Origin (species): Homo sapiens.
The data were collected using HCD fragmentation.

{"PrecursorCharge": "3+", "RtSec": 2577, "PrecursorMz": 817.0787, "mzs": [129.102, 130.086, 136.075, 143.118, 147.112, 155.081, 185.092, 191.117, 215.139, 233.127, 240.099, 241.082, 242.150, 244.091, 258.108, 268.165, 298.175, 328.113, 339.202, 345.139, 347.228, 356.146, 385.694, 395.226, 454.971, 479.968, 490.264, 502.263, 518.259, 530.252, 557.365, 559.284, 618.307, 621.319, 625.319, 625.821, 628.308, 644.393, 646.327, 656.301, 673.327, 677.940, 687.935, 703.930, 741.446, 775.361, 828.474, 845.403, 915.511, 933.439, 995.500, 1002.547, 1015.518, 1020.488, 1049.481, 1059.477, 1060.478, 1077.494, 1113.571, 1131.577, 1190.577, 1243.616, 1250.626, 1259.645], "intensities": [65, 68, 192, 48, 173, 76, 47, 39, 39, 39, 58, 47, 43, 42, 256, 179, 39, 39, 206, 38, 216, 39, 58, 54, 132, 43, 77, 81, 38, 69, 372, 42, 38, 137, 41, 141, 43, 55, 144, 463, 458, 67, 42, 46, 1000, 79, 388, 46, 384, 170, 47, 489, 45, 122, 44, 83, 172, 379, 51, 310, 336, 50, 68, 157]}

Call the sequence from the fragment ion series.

Precursor: m/z 817.0787; charge: 3+; neutral mass: 2448.214 Da.

The y-ion series, read from the C-terminus, with a start of 19.018 (water plus a proton):
y1 147.112: +128.094 = K
y3 347.228: +200.116 = a mass that would fit L/I + S, or T + V
y5 557.365: +210.137 = a mass that would fit L/I + P
y6 644.393: +87.028 = S
y7 741.446: +97.053 = P
y8 828.474: +87.028 = S
y9 915.511: +87.037 = S
y10 1002.547: +87.036 = S
y11 1131.577: +129.030 = E
y12 1259.645: +128.068 = Q
Mass difference, last y ion to MH+: 1189.58 = a gap (residues unknown)

b series, N-terminal residue first, counted from a proton (1.007):
b2 155.081: +154.074 = a mass that would fit G + P
b3 268.165: +113.084 = L/I
b4 339.202: +71.037 = A
b5 502.263: +163.061 = Y
b6 559.284: +57.021 = G
b7 673.327: +114.043 = N
b9 933.439: +260.112 = a mass that would fit L/I + M(+15.99), or P + Y
b10 1020.488: +87.049 = S
b11 1077.494: +57.006 = G
b12 1190.577: +113.083 = L/I

From these steps alone: {154.074}LAYGN{260.112}SGLQESSSPS{210.137}{200.116}K. Leu and Ile weigh the same, so both are written L.

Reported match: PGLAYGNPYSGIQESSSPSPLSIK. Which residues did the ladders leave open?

- PG: calculated 154.074, observed 154.074
- PY: calculated 260.116, observed 260.112
- PL: calculated 210.137, observed 210.137
- SI: calculated 200.116, observed 200.116
Its calculated mass is 2448.217 Da, and the precursor gives 2448.214.

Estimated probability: 0.99
Explained peaks:
y1 147.11
y3 347.23
y5 557.37
y6 644.39
y7 741.45
y8 828.47
y9 915.51
y10 1002.55
y11 1131.58
y12 1259.65
b2 155.08
b3 268.17
b4 339.20
b5 502.26
b6 559.28
b7 673.33
b9 933.44
b10 1020.49
b11 1077.49
b12 1190.58
y1-H2O 129.10
y1-NH3 130.09
y11-H2O 1113.57
y12-H2O++ 621.32
b7-NH3 656.30
b11-H2O 1059.48
b11-NH3 1060.48
internal SP 185.09
internal QE-H2O 240.10
internal IQ 242.15
internal QE 258.11
internal SPL 298.18
internal QES 345.14
internal PSPL 395.23
internal PYSGI 518.26
immonium Y 136.08